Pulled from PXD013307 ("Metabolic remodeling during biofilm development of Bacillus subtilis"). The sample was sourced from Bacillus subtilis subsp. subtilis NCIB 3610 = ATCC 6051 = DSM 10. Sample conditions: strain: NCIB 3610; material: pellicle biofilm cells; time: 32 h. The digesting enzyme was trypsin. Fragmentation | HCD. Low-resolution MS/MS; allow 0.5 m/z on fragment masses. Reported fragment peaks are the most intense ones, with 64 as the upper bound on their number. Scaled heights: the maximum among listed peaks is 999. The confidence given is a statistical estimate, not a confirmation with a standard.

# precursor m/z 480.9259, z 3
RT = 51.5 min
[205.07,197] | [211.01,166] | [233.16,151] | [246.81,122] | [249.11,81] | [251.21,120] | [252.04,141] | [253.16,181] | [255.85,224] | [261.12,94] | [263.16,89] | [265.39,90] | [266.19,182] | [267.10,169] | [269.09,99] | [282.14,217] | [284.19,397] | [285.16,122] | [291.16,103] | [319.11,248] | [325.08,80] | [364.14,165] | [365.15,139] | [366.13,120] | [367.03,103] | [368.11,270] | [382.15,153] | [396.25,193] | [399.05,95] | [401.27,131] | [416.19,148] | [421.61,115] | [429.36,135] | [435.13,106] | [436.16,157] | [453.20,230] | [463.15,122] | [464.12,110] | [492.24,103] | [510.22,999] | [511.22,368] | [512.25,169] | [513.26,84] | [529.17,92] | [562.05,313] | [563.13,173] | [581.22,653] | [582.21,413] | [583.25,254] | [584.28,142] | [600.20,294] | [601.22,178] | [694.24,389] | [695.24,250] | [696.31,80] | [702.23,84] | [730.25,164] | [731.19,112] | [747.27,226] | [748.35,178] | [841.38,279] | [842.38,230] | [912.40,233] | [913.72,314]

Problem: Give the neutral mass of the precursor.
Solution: Subtract 1.00728 from the m/z and multiply the result by 3: 1439.756 Da.

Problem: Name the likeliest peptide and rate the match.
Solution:
1. FGNPLAFLAPEHK (prob. 0.99)

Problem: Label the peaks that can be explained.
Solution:
mz,ion
284.19,y2
510.22,y4
581.22,y5
694.24,y6
841.38,y7
912.40,y8
562.05,y10²⁺
205.07,b2
319.11,b3
416.19,b4
529.17,b5
600.20,b6
747.27,b7
399.05,b4-NH3
291.16,a3 or y5²⁺
511.22,y4 13C

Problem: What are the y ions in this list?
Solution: y2, y4, y5, y6, y7, y8 and y10.

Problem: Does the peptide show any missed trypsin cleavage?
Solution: There are none.